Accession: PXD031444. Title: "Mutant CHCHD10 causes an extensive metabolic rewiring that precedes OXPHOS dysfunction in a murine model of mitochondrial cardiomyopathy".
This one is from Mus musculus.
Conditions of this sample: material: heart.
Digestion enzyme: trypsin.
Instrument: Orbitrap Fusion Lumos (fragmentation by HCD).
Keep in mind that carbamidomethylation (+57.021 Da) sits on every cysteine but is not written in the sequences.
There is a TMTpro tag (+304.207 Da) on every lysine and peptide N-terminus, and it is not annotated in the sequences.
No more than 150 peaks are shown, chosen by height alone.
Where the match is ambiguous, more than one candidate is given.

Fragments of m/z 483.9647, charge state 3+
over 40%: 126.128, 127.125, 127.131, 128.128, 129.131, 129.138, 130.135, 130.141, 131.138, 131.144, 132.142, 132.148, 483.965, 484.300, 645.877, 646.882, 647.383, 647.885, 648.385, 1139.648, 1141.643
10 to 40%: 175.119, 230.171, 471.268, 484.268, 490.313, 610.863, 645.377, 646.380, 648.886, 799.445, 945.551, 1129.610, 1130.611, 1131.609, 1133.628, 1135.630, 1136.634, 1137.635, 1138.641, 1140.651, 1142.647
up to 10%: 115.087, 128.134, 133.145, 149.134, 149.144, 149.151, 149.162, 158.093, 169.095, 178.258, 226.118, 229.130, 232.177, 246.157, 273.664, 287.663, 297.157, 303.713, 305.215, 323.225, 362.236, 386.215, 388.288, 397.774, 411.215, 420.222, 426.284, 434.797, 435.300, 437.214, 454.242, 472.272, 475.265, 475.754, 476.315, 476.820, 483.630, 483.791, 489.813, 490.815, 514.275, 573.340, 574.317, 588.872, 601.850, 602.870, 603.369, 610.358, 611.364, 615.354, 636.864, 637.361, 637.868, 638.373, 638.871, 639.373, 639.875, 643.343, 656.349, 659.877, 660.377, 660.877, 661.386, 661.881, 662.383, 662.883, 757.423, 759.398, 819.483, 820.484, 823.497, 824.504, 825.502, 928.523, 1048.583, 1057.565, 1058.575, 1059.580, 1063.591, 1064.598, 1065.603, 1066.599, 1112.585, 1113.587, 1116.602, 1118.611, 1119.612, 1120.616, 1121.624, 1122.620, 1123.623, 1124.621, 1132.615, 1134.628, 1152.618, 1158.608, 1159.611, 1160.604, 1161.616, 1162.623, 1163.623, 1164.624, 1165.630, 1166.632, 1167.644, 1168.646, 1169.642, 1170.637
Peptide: GKGQPQAR, 0.90
Modifications: only the fixed ones | Theoretical neutral mass: 1448.8709 Da | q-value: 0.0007 | From protein: Ribosome-recycling factor, mitochondrial (Mrrf, Q9D6S7)
Assigned peaks:
128.128 → reporter
483.965 → parent^3+
127.131 → reporter
126.128 → reporter
129.131 → reporter
127.125 → reporter
130.135 → reporter
129.138 → reporter
131.138 → reporter
132.142 → reporter
131.144 → reporter
130.141 → reporter
132.148 → reporter
484.300 → parent^3+ 13C
490.313 → b4^2+
175.119 → y1
471.268 → y4
490.815 → b4^2+ 13C
602.870 → b6^2+
426.284 → b3^2+
128.134 → reporter
656.349 → y6
454.242 → y4-NH3
397.774 → b2^2+
158.093 → y1-NH3
362.236 → b1
305.215 → cleaved tag
246.157 → y2
603.369 → b6^2+ 13C
229.130 → y2-NH3
472.272 → y4 13C
133.145 → reporter